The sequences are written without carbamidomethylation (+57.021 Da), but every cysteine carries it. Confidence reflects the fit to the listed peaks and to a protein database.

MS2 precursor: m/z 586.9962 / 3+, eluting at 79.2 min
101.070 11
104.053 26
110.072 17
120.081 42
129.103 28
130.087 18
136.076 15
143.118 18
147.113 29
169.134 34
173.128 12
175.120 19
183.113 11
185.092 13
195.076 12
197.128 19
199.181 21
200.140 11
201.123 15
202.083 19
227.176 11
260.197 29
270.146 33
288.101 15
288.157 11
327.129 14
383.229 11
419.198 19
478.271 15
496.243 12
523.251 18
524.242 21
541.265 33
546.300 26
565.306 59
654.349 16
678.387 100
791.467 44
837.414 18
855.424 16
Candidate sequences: {"QTDPVLSNLIISSMLK": "99%"}
Modified residues: none
Chemical formula: C77H135N19O25S
Calculated mass: 1757.9597 Da
Precursor error: +4.0 ppm
Backbone bonds with an ion: 9 of 15
Source protein: ABC transporter substrate-binding protein PnrA-like domain-containing protein (HMPREF9195_01189, A0AA87NRV4)
Residues: 257-272
Measured neutral mass: 1757.967 Da
Explained peaks:
678.387	y6
565.306	y5
791.467	y7
169.134	int. PV-CO
541.265	b5
270.146	int. ISS-H2O
260.197	y2
147.113	y1
129.103	y1-H2O
104.053	imm. M
199.181	int. LI-CO
524.242	b5-NH3
202.083	int. SN
197.128	int. PV
419.198	int. ISSM
837.414	b8-H2O
523.251	b5-H2O
130.087	y1-NH3
654.349	b6
855.424	b8
201.123	int. LS
478.271	y4
327.129	b3-H2O
173.128	int. LS-CO
227.176	int. LI
183.113	int. LS-H2O
288.157	int. ISS
101.070	a1

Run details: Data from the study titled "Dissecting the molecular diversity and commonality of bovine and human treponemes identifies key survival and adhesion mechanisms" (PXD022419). Enzymatic digestion was performed using trypsin. Spectra were acquired on Q Exactive.